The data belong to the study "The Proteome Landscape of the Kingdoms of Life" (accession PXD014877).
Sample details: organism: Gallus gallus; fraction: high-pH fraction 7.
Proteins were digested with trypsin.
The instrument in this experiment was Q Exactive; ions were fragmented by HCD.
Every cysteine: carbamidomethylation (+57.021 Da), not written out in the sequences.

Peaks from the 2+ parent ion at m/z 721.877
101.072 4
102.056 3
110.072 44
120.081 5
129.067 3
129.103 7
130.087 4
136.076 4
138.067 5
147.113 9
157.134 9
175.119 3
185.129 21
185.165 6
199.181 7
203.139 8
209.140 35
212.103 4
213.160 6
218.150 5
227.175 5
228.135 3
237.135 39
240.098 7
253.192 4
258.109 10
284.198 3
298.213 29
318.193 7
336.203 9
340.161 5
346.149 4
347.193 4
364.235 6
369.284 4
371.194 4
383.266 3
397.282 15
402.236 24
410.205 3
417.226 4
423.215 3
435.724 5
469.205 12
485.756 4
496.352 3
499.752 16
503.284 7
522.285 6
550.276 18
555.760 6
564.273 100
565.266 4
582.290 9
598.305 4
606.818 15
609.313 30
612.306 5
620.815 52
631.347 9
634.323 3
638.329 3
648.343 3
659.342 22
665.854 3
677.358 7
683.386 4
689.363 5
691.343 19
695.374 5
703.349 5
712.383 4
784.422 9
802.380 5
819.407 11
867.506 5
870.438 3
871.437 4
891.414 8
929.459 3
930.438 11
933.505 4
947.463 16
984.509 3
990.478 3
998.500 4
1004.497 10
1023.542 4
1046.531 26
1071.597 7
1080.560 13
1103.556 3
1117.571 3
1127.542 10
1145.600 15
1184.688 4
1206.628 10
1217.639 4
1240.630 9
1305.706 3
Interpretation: HVVWHPNQELLA
Confidence in the match: 99%
Elemental formula: C67H99N19O17
Monoisotopic mass: 1441.7466 Da
Share of listed intensity explained: 55%
Bond coverage: 10 of 11
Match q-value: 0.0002
Species: Gallus gallus
Precursor neutral mass: 1441.739 Da
Stretches of unproven order: P6-N7
Peak identities:
| m/z | ion |
|---|---|
| 101.07 | imm Q |
| 102.06 | imm E |
| 110.07 | imm H |
| 185.13 | y2-18 |
| 199.18 | internal LL-28 |
| 203.14 | y2 |
| 209.14 | a2 |
| 212.10 | internal PN |
| 227.18 | internal LL |
| 237.14 | b2 |
| 240.10 | internal QE-18 |
| 258.11 | internal QE |
| 298.21 | y3-18 |
| 318.19 | b3-18 |
| 336.20 | b3 |
| 340.16 | internal PNQ |
| 371.19 | internal QEL |
| 423.22 | internal VWH |
| 435.72 | b7(2+) |
| 469.21 | internal PNQE |
| 499.75 | b8(2+) |
| 522.29 | b4 |
| 555.76 | b9-17(2+) |
| 564.27 | b9(2+) |
| 582.29 | internal PNQEL |
| 612.31 | b10-17(2+) |
| 620.82 | b10(2+) |
| 631.35 | a5 |
| 659.34 | b5 |
| 677.36 | b11(2+) |
| 695.37 | internal PNQELL |
| 784.42 | y7 |
| 870.44 | b7 |
| 998.50 | b8 |
| 1127.54 | b9 |
| 1206.63 | y10 |
| 1240.63 | b10 |
| 1305.71 | y11 |